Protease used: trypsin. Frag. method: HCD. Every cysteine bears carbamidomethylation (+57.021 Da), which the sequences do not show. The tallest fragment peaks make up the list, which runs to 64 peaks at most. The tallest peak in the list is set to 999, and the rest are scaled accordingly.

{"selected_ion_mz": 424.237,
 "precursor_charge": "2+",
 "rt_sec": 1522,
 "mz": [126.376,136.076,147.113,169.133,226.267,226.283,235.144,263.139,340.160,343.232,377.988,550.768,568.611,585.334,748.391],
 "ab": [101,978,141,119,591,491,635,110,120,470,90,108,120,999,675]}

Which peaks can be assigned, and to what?
136.076 immonium Y | 147.113 y1 | 235.144 a2 | 263.139 b2 | 340.160 internal-GGQP | 343.232 y3 | 585.334 y6 | 748.391 y7

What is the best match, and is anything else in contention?
VYGGQPVK
Estimated confidence: 0.99
Runners-up: none found

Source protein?
Uncharacterized protein (CHLRE_06g300800v5, A8INR7, Chlamydomonas reinhardtii), residues 53 to 60.